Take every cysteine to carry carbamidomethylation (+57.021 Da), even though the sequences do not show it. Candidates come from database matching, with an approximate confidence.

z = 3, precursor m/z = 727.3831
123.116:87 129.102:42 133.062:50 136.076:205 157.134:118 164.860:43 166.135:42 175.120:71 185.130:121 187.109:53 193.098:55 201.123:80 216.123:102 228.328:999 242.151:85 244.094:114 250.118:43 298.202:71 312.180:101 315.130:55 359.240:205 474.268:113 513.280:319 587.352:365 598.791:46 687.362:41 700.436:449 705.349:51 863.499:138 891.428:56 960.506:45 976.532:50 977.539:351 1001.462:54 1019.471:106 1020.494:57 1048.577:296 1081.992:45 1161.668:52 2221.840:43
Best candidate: ALGYQTAADQLANYLIDLAR
Certainty: 99%
Lower-ranked matches: none
Modified residues: none | Chemical formula: C97H154N26O31 | Theoretical neutral mass: 2179.1273 Da | Cleavages seen: 13 of 19 | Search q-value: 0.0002 | Source protein: SGNH hydrolase-type esterase domain-containing protein (NCTC10529_01645, A0AAX2J4V0) | Position in protein: 365-384 | Measured neutral mass: 2179.127 Da | Order taken from the database: A1-L2, Y4-A7, A8-D9, L18-A19
Matched peaks: y6 (700.436) | y5 (587.352) | y8 (977.539) | y9 (1048.577) | y3 (359.240) | Imm-Y (136.076) | y7 (863.499) | b2 (185.130) | a2 (157.134) | int(DQ) (244.094) | y4 (474.268) | b10 (1019.471) | b3 (242.151) | y1 (175.120) | b9 (891.428) | int(ADQ) (315.130) | b10-H2O (1001.462) | y10 (1161.668) | b7 (705.349) | y8-NH3 (960.506)

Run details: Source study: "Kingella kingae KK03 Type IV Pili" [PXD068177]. Organism of origin: Kingella kingae PYKK081. The sample: strain: KK03; genotype: wild type; material: purified type IV pili; medium: chocolate agar. The proteins were cleaved with trypsin. MS instrument: Orbitrap Exploris 480.